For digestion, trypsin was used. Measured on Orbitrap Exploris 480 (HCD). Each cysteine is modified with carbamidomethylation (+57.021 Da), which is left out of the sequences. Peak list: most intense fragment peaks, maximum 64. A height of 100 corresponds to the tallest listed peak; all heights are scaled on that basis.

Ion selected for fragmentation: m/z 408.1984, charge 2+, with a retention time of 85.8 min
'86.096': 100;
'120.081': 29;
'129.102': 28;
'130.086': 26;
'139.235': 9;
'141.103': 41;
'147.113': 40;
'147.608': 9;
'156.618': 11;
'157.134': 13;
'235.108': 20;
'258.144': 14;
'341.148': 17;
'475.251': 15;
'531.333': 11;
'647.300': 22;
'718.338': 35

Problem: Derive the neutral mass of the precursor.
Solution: Mass (neutral) 814.382 Da, computed as (m/z − 1.00728) × 2.

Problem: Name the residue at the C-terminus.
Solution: Lysine [K].

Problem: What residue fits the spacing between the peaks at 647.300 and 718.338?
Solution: The gap is 71.038, which matches alanine (A), residue mass 71.037.

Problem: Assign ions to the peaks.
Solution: {"147.11": "y1+", "475.25": "y5+", "647.30": "y7+", "718.34": "y8+", "341.15": "b4+", "129.10": "y1-H2O+", "130.09": "y1-NH3+", "258.14": "y2-H2O+", "141.10": "a2+"}

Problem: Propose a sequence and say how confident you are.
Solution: PAGDAGAEK
Assignment confidence: very high
Alternatives: none found

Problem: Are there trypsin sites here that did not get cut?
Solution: The peptide contains none.

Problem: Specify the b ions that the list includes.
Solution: b4.